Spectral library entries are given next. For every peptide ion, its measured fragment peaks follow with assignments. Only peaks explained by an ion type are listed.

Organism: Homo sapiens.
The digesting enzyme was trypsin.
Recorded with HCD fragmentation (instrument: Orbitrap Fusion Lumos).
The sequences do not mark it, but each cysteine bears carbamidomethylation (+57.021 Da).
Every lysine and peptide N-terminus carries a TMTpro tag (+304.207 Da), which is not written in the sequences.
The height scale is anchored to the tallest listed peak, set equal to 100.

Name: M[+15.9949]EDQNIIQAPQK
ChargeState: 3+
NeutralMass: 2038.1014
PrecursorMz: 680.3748
<200.103, 3> (int(QA))
<226.118, 4> (int(PQ))
<242.150, 7> (int(IQ))
<305.215, 4> (whole tag)
<313.187, 3> (int(IQA))
<330.206, 6> (y(3)-17^2)
<338.720, 38> (y(3)^2)
<374.238, 3> (y(4)^2)
<451.321, 34> (y(1))
<452.250, 11> (b(1))
<562.353, 7> (y(2)-17)
<579.379, 16> (y(2))
<581.293, 8> (b(2))
<632.322, 5> (b(3)-64)
<676.432, 100> (y(3))
<696.320, 16> (b(3))
<747.469, 22> (y(4))
<760.380, 3> (b(4)-64)
<824.379, 16> (b(4))
<858.502, 8> (y(5)-17)
<874.423, 14> (b(5)-64)
<875.528, 10> (y(5))
<910.427, 3> (a(5))
<938.422, 68> (b(5))
<987.507, 11> (b(6)-64)
<988.612, 5> (y(6))
<1023.511, 6> (a(6))
<1051.506, 32> (b(6))
<1100.592, 5> (b(7)-64)
<1164.589, 12> (b(7))
<1228.651, 4> (b(8)-64)
<1292.648, 4> (b(8))
Est. probability: 99%